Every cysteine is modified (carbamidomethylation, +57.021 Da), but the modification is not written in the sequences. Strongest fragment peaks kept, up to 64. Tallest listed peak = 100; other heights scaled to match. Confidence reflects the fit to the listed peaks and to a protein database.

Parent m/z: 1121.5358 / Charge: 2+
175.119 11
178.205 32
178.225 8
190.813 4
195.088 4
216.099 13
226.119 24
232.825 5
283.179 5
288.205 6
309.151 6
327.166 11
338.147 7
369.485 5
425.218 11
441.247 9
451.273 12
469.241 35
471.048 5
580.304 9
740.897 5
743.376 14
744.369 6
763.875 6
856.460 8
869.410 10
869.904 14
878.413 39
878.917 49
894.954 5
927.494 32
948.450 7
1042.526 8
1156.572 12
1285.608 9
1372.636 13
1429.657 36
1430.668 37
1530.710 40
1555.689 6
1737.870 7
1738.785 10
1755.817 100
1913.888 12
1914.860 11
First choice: GGTLGTPQTGSENDALYEYLR (confidence 0.99)
Calculated mass: 2241.0550 Da; Neutral mass: 2241.057 Da; Order not fixed by the main ion series: G1-T3, G5-T6, P7-Q8
Interpreted peaks: y1 175.119; b3 216.099; int PQ 226.119; y2 288.205; int TPQ 327.166; y3 451.273; b6-H2O 469.241; y4 580.304; y5 743.376; y6 856.460; y15-H2O++ 869.410; y15-NH3++ 869.904; y15++ 878.413; y15++ isotope 878.917; y7 927.494; y17-H2O++ 948.450; y8 1042.526; y9 1156.572; y10 1285.608; y11 1372.636; y12 1429.657; y12 isotope 1430.668; y13 1530.710; y15-NH3 1738.785; y15 1755.817; y17 1913.888

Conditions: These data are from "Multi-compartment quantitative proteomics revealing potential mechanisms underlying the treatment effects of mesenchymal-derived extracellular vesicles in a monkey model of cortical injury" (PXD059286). Sample: Macaca mulatta. High Select depletion of abundant plasma proteins, detergent-cocktail extraction, precipitation and on-pellet trypsin digestion (SEPOD); nano-LC on 65 cm CSH C18 column, 180 min gradient, Orbitrap Fusion Lumos DDA, 240k MS1, HCD MS2 in Orbitrap. Conditions of this sample: material: depleted plasma; health: cortical injury of primary motor cortex; time: 14 days after injury (before second infusion). Enzyme: trypsin. Mass spectrometer: Orbitrap Fusion Lumos. Fragmentation method: HCD.